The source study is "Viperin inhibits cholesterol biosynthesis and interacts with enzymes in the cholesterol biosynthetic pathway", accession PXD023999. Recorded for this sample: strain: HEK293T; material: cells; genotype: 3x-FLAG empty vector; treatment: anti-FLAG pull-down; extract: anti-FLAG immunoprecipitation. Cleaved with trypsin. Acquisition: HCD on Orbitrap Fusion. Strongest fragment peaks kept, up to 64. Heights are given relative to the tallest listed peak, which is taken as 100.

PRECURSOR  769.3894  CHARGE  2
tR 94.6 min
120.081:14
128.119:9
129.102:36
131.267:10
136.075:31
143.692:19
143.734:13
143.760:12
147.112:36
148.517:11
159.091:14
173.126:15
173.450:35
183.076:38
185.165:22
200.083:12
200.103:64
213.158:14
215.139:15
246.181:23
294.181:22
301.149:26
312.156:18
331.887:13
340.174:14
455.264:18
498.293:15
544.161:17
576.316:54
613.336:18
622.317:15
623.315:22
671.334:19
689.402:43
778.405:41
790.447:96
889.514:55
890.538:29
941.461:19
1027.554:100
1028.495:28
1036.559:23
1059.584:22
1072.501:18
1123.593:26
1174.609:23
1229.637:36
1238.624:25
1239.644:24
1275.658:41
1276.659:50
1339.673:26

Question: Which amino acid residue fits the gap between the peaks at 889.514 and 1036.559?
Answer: The gap equals 147.045 and corresponds to methionine (M) with oxidation, which has a residue mass of 147.035.

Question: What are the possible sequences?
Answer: AQTNSM(ox)VTLGC(cam)LVK
Confidence: 99%

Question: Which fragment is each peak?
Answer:
| m/z | ion |
|---|---|
| 129.102 | y1-H2O |
| 147.112 | y1 |
| 183.076 | b2-NH3 |
| 200.103 | b2 |
| 246.181 | y2 |
| 301.149 | b3 |
| 576.316 | y5 |
| 689.402 | y6 |
| 790.447 | y7 |
| 889.514 | y8 |
| 1036.559 | y9 |
| 1059.584 | y10-CH4SO |
| 1123.593 | y10 |

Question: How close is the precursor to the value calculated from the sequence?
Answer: By calculation the m/z is 769.3893, which means an error of +0.2 ppm.